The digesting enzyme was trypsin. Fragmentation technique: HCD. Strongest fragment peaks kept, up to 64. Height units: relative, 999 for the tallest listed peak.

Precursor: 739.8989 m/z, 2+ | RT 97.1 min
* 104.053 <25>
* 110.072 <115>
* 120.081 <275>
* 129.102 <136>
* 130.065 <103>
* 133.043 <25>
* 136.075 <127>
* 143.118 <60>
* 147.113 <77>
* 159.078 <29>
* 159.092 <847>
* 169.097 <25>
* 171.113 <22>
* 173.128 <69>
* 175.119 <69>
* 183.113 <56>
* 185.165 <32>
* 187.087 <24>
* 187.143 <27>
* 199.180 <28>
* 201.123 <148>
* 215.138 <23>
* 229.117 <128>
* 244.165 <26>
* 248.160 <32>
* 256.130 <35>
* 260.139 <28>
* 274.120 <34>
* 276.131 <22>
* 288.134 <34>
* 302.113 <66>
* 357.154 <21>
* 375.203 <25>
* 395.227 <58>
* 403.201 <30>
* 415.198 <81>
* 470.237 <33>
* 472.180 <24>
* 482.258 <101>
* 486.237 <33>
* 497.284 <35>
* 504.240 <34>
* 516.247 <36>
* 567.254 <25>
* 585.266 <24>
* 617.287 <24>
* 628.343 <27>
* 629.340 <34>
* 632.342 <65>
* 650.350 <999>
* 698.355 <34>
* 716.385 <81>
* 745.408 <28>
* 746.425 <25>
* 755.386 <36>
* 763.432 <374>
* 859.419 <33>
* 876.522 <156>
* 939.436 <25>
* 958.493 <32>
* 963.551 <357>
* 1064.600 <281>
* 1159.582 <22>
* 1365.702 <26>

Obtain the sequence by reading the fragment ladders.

For precursor m/z 739.8989 and charge 2+: neutral mass 1477.783 Da.

y series, read from the C-terminus, beginning at water plus a proton (19.018):
y1 147.113: +128.095 = K
y2 248.160: +101.047 = T
y3 395.227: +147.067 = F
y4 482.258: +87.031 = S
y6 650.350: +168.092 = maybe A + P; order not shown
y7 763.432: +113.082 = L/I
y8 876.522: +113.090 = L/I
y9 963.551: +87.029 = S
y10 1064.600: +101.049 = T
y12 1365.702: +301.102 = maybe D + W; order not shown
MH+ minus the last y ion: 113.09 = L/I

b ladder as read from the N-terminus, with a proton (1.007) as the base:
b2 229.117: +228.110 = maybe D + L/I, or E + V, or M + P; order not shown
b3 415.198: +186.081 = W
b4 516.247: +101.049 = T

The complement of y 1365.702 lies 115.02 from b 229.117: a mass that would fit D

The steps fix L<gap 115.02>WTSLL<gap 168.092>SFTK, where a mass stands for residues that they leave open. L stands for leucine or isoleucine, which have the same mass.

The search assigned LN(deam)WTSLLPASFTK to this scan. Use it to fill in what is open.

115.02 = N(deam) (calculated 115.027)
168.092 = PA (calculated 168.090)
Whole peptide: calculated 1477.782 Da, measured 1477.783.

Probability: 0.99
Marked peaks:
y1	147.113
y2	248.160
y3	395.227
y4	482.258
y6	650.350
y7	763.432
y8	876.522
y9	963.551
y10	1064.600
y12	1365.702
b2	229.117
b3	415.198
b4	516.247
y1-H2O	129.102
y6-H2O	632.342
b5-H2O	585.266
b6-H2O	698.355
a2	201.123
internal AS	159.078
internal PA	169.097
internal PAS	256.130
internal WT-CO	260.139
internal N(deam)W-CO	274.120
internal WT	288.134
internal N(deam)W	302.113
imm(F)	120.081
imm(W)	159.092